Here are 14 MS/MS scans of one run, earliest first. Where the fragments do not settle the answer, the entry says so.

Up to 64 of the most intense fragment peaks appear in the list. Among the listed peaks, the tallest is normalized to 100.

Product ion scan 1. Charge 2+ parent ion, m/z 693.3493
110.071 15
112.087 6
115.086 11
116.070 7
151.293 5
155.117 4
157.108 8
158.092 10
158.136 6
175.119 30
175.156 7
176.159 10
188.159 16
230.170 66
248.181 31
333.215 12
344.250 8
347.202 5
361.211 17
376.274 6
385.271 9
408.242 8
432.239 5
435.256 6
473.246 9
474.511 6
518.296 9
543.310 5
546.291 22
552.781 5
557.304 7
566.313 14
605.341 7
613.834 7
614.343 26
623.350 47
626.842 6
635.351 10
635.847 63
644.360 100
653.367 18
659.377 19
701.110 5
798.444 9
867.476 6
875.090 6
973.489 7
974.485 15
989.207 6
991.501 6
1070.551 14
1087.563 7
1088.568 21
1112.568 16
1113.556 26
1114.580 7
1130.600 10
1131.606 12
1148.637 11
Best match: [TMT6plex]-MGQLRGS[Phospho]ATR
Chance of being right: 0.65
Next best: [TMT6plex]-MGQLRGSAT[Phospho]R (confidence 0.30)
Assignments, assuming the first:
immonium R-NH3: 112.09
y1-H2O: 157.11
y1-NH3: 158.09
y1: 175.12
tag ion: 230.17
a1: 333.22
y3: 347.20
b1: 361.21
b5++: 408.24
y5-H3PO4: 473.25
a3: 518.30
b3: 546.29
b9-H3PO4++: 557.30
precursor-H3PO4++: 644.36
b4: 659.38
b5-NH3: 798.44

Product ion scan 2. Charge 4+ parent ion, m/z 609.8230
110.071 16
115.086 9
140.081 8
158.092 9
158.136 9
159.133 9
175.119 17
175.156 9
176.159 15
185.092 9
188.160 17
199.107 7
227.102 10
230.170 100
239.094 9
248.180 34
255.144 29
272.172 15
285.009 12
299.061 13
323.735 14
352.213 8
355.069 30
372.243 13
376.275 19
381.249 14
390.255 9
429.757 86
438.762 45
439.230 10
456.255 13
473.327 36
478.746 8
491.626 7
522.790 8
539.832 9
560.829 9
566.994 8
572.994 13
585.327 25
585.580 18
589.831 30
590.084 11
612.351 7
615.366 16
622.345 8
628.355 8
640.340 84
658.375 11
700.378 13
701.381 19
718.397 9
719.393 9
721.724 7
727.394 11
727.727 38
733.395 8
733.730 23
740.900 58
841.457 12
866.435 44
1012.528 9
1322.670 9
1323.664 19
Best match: [TMT6plex]-S[Phospho]K[TMT6plex]SDGEAK[TMT6plex]PEPSPSPR
Chance of being right: 0.70
Next best: [TMT6plex]-SK[TMT6plex]S[Phospho]DGEAK[TMT6plex]PEPSPSPR (confidence 0.30)
Assignments, assuming the first:
y1-NH3: 158.09
y1: 175.12
tag ion: 230.17
y2-NH3: 255.14
y2: 272.17
b3-H3PO4++: 372.24
b4-H3PO4++: 429.76
y4-NH3: 439.23
y4: 456.26
b4++: 478.75
b6-H3PO4++: 522.79
precursor-H3PO4++++: 585.33
precursor-H3PO4++++ isotope: 585.58
y9++: 612.35
internal GEAK[TMT6plex]: 615.37
y6: 640.34
y12++: 740.90
b3: 841.46
y8: 866.44

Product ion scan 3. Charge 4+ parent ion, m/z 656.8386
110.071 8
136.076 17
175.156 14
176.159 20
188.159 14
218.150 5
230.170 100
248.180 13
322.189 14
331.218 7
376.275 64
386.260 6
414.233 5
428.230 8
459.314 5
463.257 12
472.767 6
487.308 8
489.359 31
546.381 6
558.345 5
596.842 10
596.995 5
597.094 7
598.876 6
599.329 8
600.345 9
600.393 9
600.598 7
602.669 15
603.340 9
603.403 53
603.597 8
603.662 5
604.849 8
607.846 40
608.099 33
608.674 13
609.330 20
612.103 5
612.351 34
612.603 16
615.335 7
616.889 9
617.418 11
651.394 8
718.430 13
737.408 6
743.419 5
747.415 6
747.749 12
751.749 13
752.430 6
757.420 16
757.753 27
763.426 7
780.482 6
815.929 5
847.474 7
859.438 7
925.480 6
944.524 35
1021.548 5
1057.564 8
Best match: [TMT6plex]-TSS[Phospho]RVNS[Phospho]TTK[TMT6plex]PEDGGLK[TMT6plex]
Chance of being right: 0.25
Next best: [TMT6plex]-TS[Phospho]SRVNS[Phospho]TTK[TMT6plex]PEDGGLK[TMT6plex] (confidence 0.25); [TMT6plex]-TSS[Phospho]RVNSTT[Phospho]K[TMT6plex]PEDGGLK[TMT6plex] (confidence 0.10); [TMT6plex]-TSS[Phospho]RVNST[Phospho]TK[TMT6plex]PEDGGLK[TMT6plex] (confidence 0.10)
Assignments, assuming the first:
tag ion: 230.17
b4-H3PO4++: 322.19
b1: 331.22
y1: 376.28
y7++: 472.77
y2: 489.36
y3: 546.38
y4: 603.40
y8++: 651.39
y5: 718.43
y6: 847.47
y7: 944.52

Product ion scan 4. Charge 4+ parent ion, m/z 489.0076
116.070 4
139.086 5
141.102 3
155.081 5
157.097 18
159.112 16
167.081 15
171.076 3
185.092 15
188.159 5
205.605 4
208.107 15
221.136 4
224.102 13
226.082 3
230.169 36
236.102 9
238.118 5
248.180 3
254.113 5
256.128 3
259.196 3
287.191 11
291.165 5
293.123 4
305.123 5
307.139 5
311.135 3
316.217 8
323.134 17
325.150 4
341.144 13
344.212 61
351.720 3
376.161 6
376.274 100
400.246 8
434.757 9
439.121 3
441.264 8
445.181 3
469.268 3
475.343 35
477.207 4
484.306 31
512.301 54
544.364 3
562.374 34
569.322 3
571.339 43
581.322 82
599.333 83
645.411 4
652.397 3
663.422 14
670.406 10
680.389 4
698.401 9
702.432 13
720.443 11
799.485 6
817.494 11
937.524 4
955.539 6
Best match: [TMT6plex]-GGPASVPSSS[Phospho]PGTSVK[TMT6plex]
Chance of being right: 0.65
Next best: [TMT6plex]-GGPASVPS[Phospho]SSPGTSVK[TMT6plex] (confidence 0.20); [TMT6plex]-GGPASVPSS[Phospho]SPGTSVK[TMT6plex] (confidence 0.15)
Assignments, assuming the first:
internal GP: 155.08
internal PS-CO: 157.10
internal PS-H2O: 167.08
internal PS: 185.09
tag ion: 230.17
internal PAS-H2O: 238.12
internal PAS: 256.13
a1: 259.20
b1: 287.19
a2: 316.22
b2: 344.21
y5-H2O++: 351.72
y1: 376.27
y6-H2O++: 400.25
internal PSSS[Phospho]: 439.12
b3: 441.26
y2: 475.34
a4: 484.31
b4: 512.30
y3-H2O: 544.36
y3: 562.37
a5: 571.34
b5-H2O: 581.32
b5: 599.33
y4-H2O: 645.41
y4: 663.42
a6: 670.41
b6-H2O: 680.39
b6: 698.40
y5-H2O: 702.43
y5: 720.44
y6-H2O: 799.49
y6: 817.49

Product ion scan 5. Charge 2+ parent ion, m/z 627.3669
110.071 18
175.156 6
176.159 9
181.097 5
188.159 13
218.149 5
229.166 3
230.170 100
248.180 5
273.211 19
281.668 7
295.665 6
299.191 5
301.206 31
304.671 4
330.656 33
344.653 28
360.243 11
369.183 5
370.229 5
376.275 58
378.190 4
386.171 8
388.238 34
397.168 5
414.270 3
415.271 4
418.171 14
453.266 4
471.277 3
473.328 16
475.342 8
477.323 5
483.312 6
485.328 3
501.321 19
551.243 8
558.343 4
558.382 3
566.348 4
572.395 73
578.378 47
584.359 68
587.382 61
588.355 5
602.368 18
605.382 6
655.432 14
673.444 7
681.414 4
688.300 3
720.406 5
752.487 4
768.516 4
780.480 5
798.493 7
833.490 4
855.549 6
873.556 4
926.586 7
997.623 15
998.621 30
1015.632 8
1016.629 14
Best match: [TMT6plex]-ASLT[Phospho]PVK[TMT6plex]
Chance of being right: 0.90
Next best: [TMT6plex]-ASIT[Phospho]PVK[TMT6plex] (confidence 0.05)
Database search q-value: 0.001
Assignments, assuming the first:
tag ion: 230.17
a1: 273.21
b1: 301.21
a2: 360.24
b2-H2O: 370.23
y1: 376.28
b2: 388.24
a3: 473.33
y2: 475.34
b3-H2O: 483.31
b3: 501.32
y3: 572.40
precursor-H3PO4++: 578.38
b4-H3PO4: 584.36
y4-H3PO4: 655.43
b5-H3PO4: 681.41
y5-H3PO4: 768.52
b6-H3PO4: 780.48
y6-H3PO4: 855.55

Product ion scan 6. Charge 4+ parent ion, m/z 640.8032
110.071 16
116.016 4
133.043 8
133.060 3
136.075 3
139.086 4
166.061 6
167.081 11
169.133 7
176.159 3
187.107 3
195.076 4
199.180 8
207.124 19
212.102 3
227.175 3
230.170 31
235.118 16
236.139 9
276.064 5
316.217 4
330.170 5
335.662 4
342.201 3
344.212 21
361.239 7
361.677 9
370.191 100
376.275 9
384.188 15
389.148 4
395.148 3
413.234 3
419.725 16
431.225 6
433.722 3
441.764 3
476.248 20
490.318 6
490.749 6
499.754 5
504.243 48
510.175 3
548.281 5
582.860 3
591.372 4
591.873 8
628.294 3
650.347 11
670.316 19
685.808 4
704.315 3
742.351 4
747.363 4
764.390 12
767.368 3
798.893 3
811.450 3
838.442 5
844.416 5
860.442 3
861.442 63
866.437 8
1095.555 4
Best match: [TMT6plex]-NC[Carbamidomethyl]PS[Phospho]PVLIDC[Carbamidomethyl]PHPNC[Carbamidomethyl]NK[TMT6plex]
Chance of being right: 0.99
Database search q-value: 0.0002
Assignments:
immonium H: 110.07
immonium C(cam): 133.04
internal LI-CO: 199.18
internal PH-CO: 207.12
internal PN: 212.10
internal LI: 227.18
tag ion: 230.17
internal PH: 235.12
internal DC[Carbamidomethyl]: 276.06
a1: 316.22
internal LID: 342.20
b1: 344.21
y1: 376.28
internal IDC[Carbamidomethyl]: 389.15
internal C[Carbamidomethyl]PH: 395.15
y5++: 431.23
a2: 476.25
y2: 490.32
y6++: 499.75
b2: 504.24
internal DC[Carbamidomethyl]PH: 510.18
y7++: 548.28
y8++: 628.29
y3: 650.35
b4-H3PO4: 670.32
y9++: 685.81
y10++: 742.35
y4-NH3: 747.36
y4: 764.39
b5-H3PO4: 767.37
y11++: 798.89
y5-NH3: 844.42
y5: 861.44
b6-H3PO4: 866.44
y7: 1095.56

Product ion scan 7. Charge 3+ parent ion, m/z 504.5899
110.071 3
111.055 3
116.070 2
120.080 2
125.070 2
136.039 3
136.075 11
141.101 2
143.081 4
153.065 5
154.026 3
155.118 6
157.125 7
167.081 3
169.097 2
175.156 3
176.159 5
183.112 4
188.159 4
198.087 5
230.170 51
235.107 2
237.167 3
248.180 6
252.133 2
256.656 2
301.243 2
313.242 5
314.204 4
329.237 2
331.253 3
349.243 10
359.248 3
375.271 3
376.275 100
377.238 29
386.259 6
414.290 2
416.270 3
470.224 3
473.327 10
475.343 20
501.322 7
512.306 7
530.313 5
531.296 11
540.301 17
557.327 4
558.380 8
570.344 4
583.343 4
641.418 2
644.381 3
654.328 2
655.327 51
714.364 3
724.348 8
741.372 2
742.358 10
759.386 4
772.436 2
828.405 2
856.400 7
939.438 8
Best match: [TMT6plex]-FYDSNT[Phospho]VK[TMT6plex]
Chance of being right: 0.99
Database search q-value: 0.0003
Assignments:
immonium F: 120.08
immonium Y: 136.08
tag ion: 230.17
a1: 349.24
y1-NH3: 359.25
y1: 376.28
b1: 377.24
y2: 475.34
a2: 512.31
b2: 540.30
y3-H3PO4: 558.38
b3: 655.33
a4: 714.36
b4-H2O: 724.35
b4: 742.36
a5: 828.41
b5: 856.40
b6-H3PO4: 939.44

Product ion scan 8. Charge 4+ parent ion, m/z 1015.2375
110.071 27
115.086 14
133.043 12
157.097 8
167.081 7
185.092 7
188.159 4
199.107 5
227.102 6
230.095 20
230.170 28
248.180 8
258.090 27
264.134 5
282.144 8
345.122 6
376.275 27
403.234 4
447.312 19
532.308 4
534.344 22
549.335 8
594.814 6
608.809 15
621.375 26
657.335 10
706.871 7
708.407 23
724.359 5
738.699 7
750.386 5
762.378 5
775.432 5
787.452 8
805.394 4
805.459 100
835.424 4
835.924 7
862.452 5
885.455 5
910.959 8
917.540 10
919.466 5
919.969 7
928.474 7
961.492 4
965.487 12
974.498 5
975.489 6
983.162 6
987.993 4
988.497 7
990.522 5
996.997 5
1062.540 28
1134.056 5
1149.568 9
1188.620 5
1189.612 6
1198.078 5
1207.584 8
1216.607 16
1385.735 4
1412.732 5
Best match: [TMT6plex]-YRPENTPEPVSTS[Phospho]VSHYGAEPTTVSPC[Carbamidomethyl]PSSSAK[TMT6plex]
Chance of being right: 0.60
Next best: [TMT6plex]-YRPENTPEPVST[Phospho]SVSHYGAEPTTVSPC[Carbamidomethyl]PSSSAK[TMT6plex] (confidence 0.25); [TMT6plex]-YRPENTPEPVSTSVS[Phospho]HYGAEPTTVSPC[Carbamidomethyl]PSSSAK[TMT6plex] (confidence 0.10)
Assignments, assuming the first:
immonium H: 110.07
immonium C(cam): 133.04
internal SP-CO: 157.10
internal SP-H2O: 167.08
internal SP: 185.09
internal TP: 199.11
internal PE: 227.10
internal PC[Carbamidomethyl]-CO: 230.10
tag ion: 230.17
internal PC[Carbamidomethyl]: 258.09
internal SPC[Carbamidomethyl]: 345.12
y1: 376.28
y6++: 403.23
y2: 447.31
b2-NH3: 532.31
y3: 534.34
b2: 549.34
b8++: 608.81
y4: 621.38
b9++: 657.34
b10++: 706.87
y5: 708.41
b11++: 750.39
b4: 775.43
y6-H2O: 787.45
y6: 805.46
b13-H3PO4++: 835.42
b13-H3PO4++ isotope: 835.92
b15-H3PO4++: 928.47
y7: 965.49
b6: 990.52
b16-H3PO4++: 997.00
y8: 1062.54
y9: 1149.57
a8: 1188.62
b8: 1216.61
b10: 1412.73

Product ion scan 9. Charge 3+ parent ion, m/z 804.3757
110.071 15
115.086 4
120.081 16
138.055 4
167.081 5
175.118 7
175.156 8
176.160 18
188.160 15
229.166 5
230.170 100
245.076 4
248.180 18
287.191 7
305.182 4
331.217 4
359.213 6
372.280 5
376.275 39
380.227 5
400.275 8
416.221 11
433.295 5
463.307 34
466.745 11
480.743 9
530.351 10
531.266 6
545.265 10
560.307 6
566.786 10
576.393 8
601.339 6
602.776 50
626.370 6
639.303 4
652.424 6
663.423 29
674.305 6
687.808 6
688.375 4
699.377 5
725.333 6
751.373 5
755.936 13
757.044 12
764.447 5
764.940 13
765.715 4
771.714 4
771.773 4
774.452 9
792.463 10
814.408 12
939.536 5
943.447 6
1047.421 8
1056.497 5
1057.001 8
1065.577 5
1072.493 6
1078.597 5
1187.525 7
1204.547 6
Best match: [TMT6plex]-GLC[Carbamidomethyl]RDEEDTS[Phospho]FESLSK[TMT6plex]
Chance of being right: 0.75
Next best: [TMT6plex]-GLC[Carbamidomethyl]RDEEDT[Phospho]SFESLSK[TMT6plex] (confidence 0.25)
Assignments, assuming the first:
immonium F: 120.08
tag ion: 230.17
internal DE: 245.08
b1: 287.19
a2: 372.28
y1: 376.28
b2: 400.28
b5++: 416.22
y2: 463.31
b6++: 480.74
b7++: 545.27
b3: 560.31
y3: 576.39
b8++: 602.78
y4: 663.42
b10-H3PO4++: 687.81
b4-NH3: 699.38
precursor-H3PO4+++: 771.71
y5-H2O: 774.45
y5: 792.46
b5-NH3: 814.41
y6: 939.54
b6-NH3: 943.45
b7-NH3: 1072.49
b8-NH3: 1187.53
b8: 1204.55

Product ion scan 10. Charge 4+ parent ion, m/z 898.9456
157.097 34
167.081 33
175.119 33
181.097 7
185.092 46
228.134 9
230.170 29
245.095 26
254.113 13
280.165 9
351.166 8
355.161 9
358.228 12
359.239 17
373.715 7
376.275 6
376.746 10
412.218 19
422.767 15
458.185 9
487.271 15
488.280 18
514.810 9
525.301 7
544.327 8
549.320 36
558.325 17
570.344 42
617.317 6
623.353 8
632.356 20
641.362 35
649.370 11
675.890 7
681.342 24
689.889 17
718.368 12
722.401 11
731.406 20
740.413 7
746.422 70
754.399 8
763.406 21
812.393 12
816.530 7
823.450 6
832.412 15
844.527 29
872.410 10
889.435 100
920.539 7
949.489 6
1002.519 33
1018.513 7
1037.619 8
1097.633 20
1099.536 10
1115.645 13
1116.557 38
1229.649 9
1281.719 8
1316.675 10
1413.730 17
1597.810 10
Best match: [TMT6plex]-QEK[TMT6plex]PSSPS[Phospho]PM[Oxidation]PSSTPSPSLNLGNTEEAIR
Chance of being right: 0.90
Next best: [TMT6plex]-QEK[TMT6plex]PSS[Phospho]PSPM[Oxidation]PSSTPSPSLNLGNTEEAIR (confidence 0.05)
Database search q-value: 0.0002
Assignments, assuming the first:
internal PS-CO: 157.10
internal PS-H2O: 167.08
y1: 175.12
internal PS: 185.09
internal LN: 228.13
tag ion: 230.17
internal PM[Oxidation]: 245.10
b1: 358.23
y3: 359.24
internal PSLN: 412.22
b3++: 422.77
b2: 487.27
y4: 488.28
b5++: 514.81
internal PSLNL: 525.30
b6-H2O++: 549.32
b6++: 558.33
y5: 617.32
b8-H3PO4++: 641.36
b8-H2O++: 681.34
b9-H3PO4++: 689.89
y6: 718.37
b10-H3PO4++: 763.41
b10++: 812.39
a3: 816.53
y7: 832.41
b3: 844.53
y8-NH3: 872.41
y8: 889.44
b14-H3PO4++: 949.49
y9: 1002.52
b6-H2O: 1097.63
y10-NH3: 1099.54
b6: 1115.65
y10: 1116.56
y11: 1229.65
b8-H3PO4: 1281.72
y12: 1316.68
y13: 1413.73
y15: 1597.81

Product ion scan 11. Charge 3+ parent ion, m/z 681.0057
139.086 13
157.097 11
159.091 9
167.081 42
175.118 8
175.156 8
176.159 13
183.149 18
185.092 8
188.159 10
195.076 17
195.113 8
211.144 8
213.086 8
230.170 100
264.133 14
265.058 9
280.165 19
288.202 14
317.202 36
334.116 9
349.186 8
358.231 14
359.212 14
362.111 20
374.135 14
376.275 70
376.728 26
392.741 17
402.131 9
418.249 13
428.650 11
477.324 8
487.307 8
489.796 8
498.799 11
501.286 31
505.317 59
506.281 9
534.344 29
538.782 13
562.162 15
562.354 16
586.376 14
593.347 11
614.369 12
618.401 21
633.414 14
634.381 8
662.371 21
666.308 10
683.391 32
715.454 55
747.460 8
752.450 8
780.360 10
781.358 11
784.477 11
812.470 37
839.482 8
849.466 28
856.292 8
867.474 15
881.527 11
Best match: [TMT6plex]-SPSLS[Phospho]PSPPS[Phospho]PLEK[TMT6plex]
Chance of being right: 0.90
Next best: [TMT6plex]-SPSLSPS[Phospho]PPS[Phospho]PLEK[TMT6plex] (confidence 0.10)
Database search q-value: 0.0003
Assignments, assuming the first:
tag ion: 230.17
b1: 317.20
y4++: 358.23
internal PPS[Phospho]: 362.11
y1: 376.28
y5-H3PO4++: 392.74
y2-H2O: 487.31
y7-H3PO4++: 489.80
b3: 501.29
y2: 505.32
y7++: 538.78
a4: 586.38
b4: 614.37
y3: 618.40
b5-H3PO4: 683.39
y4: 715.45
y5-H3PO4: 784.48
b7-H3PO4: 867.47
y6-H3PO4: 881.53

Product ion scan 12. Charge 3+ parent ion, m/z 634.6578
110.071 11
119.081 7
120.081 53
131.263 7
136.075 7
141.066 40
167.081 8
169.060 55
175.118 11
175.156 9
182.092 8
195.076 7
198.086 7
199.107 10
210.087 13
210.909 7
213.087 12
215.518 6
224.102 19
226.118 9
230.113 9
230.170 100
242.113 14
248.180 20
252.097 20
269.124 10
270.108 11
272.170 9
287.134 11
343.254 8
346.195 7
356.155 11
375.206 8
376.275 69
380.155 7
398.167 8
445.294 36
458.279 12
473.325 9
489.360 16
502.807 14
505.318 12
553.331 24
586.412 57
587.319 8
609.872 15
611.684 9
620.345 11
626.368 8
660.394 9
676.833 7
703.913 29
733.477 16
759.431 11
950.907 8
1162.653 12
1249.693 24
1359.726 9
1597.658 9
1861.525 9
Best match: [Acetyl]-S[Phospho]GTQSTITDRFPLK[TMT6plex]
Chance of being right: 0.60
Next best: [Acetyl]-SGT[Phospho]QSTITDRFPLK[TMT6plex] (confidence 0.35)
Assignments, assuming the first:
immonium F: 120.08
b2-H3PO4: 169.06
internal TQ: 230.11
tag ion: 230.17
internal GTQ-H2O: 269.12
b3-H3PO4: 270.11
internal GTQ: 287.13
y1: 376.28
b4-H3PO4: 398.17
y5++: 445.29
y2: 489.36
y6++: 502.81
y7++: 553.33
y3: 586.41
y8++: 609.87
y9++: 660.39
y10++: 703.91
y4: 733.48
y11-NH3++: 759.43

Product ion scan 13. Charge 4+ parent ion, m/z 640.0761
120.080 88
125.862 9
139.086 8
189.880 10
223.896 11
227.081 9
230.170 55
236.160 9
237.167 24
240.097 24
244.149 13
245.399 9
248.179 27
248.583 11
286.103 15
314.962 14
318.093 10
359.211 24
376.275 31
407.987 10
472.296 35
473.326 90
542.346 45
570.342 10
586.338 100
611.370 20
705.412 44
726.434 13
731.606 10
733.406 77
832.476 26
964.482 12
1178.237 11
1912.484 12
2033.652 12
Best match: [TMT6plex]-ELNFVTDSVEQELPSS[Phospho]PK[TMT6plex]
Chance of being right: 0.95
Assignments:
immonium F: 120.08
tag ion: 230.17
y2++: 237.17
b1: 359.21
y1: 376.28
b2: 472.30
y2: 473.33
y3-H3PO4: 542.35
b3: 586.34
a4: 705.41
y5-H3PO4: 726.43
b4: 733.41
b5: 832.48

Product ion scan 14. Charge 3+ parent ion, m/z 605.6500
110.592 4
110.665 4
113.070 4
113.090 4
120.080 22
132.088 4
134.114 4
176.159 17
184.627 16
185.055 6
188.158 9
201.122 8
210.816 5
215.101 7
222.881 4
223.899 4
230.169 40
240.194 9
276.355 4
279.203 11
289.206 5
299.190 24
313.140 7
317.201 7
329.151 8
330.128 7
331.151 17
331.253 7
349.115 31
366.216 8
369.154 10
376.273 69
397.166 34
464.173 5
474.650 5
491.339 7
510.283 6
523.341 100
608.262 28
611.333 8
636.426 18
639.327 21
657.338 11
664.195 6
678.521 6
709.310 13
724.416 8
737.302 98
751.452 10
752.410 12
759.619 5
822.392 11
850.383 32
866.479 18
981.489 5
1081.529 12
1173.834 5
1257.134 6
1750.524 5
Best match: [TMT6plex]-S[Phospho]PNELVDDLFK[TMT6plex]
Chance of being right: 0.99
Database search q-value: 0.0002
Assignments:
immonium F: 120.08
internal VD: 215.10
tag ion: 230.17
internal VDD: 330.13
y1: 376.27
b1: 397.17
b3-H3PO4: 510.28
y2: 523.34
b3: 608.26
y3: 636.43
b4-H3PO4: 639.33
a4: 709.31
b4: 737.30
y4: 751.45
b5-H3PO4: 752.41
a5: 822.39
b5: 850.38
y5: 866.48
b8-H3PO4: 1081.53

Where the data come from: Derived from Homo sapiens. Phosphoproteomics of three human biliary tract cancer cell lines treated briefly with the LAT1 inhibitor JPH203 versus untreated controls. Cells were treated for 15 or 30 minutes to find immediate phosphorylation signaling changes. Sample details: material: biliary tract cancer cells; strain: KKU-100; time: 30 min; extract: Fe(III)-IMAC phosphopeptide enrichment. The peptides come from proteins digested with trypsin. MS/MS acquired on Q Exactive.